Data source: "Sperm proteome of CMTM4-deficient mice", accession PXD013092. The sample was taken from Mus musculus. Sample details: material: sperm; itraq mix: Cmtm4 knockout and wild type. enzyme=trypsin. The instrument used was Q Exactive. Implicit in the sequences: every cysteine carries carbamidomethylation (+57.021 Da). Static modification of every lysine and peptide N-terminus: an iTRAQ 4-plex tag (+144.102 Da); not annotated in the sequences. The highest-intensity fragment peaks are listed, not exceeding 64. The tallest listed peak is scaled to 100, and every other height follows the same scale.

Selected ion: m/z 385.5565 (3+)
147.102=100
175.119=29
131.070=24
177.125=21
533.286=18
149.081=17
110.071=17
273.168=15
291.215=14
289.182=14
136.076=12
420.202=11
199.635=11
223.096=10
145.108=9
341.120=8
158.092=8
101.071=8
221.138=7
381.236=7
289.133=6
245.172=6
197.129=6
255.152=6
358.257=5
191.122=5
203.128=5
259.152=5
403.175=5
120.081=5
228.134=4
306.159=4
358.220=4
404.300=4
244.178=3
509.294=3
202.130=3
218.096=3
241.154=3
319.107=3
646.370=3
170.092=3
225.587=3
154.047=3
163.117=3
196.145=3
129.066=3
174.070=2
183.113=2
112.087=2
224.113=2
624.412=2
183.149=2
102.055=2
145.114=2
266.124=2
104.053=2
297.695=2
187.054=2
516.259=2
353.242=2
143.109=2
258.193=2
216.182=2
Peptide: VHQILNMR, 0.99
Monoisotopic mass: 1153.6512 Da
Precursor error: -3.0 ppm
Share of listed intensity explained: 30%
Organism: Mus musculus
Assigned peaks: 175.119 -> y1+, 306.159 -> y2+, 420.202 -> y3+, 533.286 -> y4+, 646.370 -> y5+, 244.178 -> b1+, 381.236 -> b2+, 191.122 -> b2++, 509.294 -> b3+, 255.152 -> b3++, 158.092 -> y1-NH3+, 289.133 -> y2-NH3+, 403.175 -> y3-NH3+, 516.259 -> y4-NH3+, 216.182 -> a1+, 353.242 -> a2+, 101.071 -> Imm-Q, 104.053 -> Imm-M, 110.071 -> Imm-H, 112.087 -> Imm-R-NH3, 145.108 -> whole tag